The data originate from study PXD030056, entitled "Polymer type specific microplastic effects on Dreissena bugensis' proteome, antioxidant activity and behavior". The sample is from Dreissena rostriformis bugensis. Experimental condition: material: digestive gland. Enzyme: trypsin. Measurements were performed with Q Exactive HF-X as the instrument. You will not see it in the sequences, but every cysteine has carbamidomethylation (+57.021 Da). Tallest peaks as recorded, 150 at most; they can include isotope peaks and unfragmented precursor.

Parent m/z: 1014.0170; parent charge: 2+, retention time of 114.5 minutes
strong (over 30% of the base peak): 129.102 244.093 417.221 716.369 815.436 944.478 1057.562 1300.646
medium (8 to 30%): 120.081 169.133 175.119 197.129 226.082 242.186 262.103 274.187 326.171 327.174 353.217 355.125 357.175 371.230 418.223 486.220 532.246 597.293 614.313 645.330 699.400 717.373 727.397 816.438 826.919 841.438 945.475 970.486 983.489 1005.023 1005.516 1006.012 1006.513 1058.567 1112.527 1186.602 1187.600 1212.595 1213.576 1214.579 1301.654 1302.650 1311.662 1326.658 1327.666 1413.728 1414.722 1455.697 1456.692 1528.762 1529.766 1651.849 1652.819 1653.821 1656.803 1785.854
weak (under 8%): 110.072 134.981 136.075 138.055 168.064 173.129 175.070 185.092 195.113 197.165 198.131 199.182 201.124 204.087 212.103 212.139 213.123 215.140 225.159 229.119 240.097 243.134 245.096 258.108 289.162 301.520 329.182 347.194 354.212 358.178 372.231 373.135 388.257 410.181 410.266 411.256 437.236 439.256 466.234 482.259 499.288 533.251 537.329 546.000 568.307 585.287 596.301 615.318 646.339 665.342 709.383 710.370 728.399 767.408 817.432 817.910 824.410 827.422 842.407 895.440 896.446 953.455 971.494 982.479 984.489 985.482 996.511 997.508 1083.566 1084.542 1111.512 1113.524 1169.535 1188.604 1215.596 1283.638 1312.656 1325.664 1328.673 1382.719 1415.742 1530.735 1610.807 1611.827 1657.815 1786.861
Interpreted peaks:
- 175.12: y1
- 289.16: y2
- 417.22: y4
- 532.25: y5
- 645.33: y6
- 716.37: y7
- 815.44: y8
- 944.48: y9
- 1057.56: y10
- 1186.60: y11
- 1300.65: y12
- 1413.73: y13
- 1528.76: y14
- 1656.80: y15
- 1785.85: y16
- 242.19: b2
- 371.23: b3
- 499.29: b4
- 614.31: b5
- 727.40: b6
- 841.44: b7
- 970.49: b8
- 1083.57: b9
- 1212.60: b10
- 1311.66: b11
- 1382.72: b12
- 1610.81: b14
- 585.29: y11-NH3²⁺
- 1283.64: y12-NH3
- 225.16: b2-NH3
- 353.22: b3-H2O
- 482.26: b4-NH3
- 596.30: b5-H2O
- 597.29: b5-NH3
- 709.38: b6-H2O
- 710.37: b6-NH3
- 824.41: b7-NH3
- 953.46: b8-NH3
- 699.40: a6
- 1005.02: p-H2O²⁺
- 1005.52: p-NH3²⁺
- 201.12: int. DI-CO
- 215.14: int. LE-CO
- 229.12: int. DI
- 240.10: int. EQ-H2O
- 243.13: int. LE
- 244.09: int. QD
- 258.11: int. EQ
- 355.13: int. EQD-H2O
- 357.18: int. QDI
- 373.14: int. EQD
- 486.22: int. LEQD
- 245.10: int. QD+i
- 358.18: int. QDI+i
- 372.23: b3+i
- 418.22: y4+i
- 533.25: y5+i
- 615.32: b5+i
- 646.34: y6+i
- 717.37: y7+i
- 728.40: b6+i
- 816.44: y8+i
- 945.48: y9+i
- 971.49: b8+i
- 1006.01: p-NH3²⁺+i
- 1006.51: p-NH3²⁺+2i
- 1058.57: y10+i
- 1187.60: y11+i
- 1188.60: y11+2i
- 1301.65: y12+i
- 1302.65: y12+2i
- 1312.66: b11+i
- 1414.72: y13+i
- 1529.77: y14+i
- 1657.82: y15+i
- 1786.86: y16+i
Candidate: KLEQDINELEVALDGANR
Confidence: fairly high
Close rivals: -
Molecular formula: C85H143N25O32 | Monoisotopic mass: 2026.0331 Da | Error: -6.7 ppm | Bond coverage: 15 of 17 | Observed mass: 2026.019 Da | Order not shown by the fragments: K1-L2, G15-A16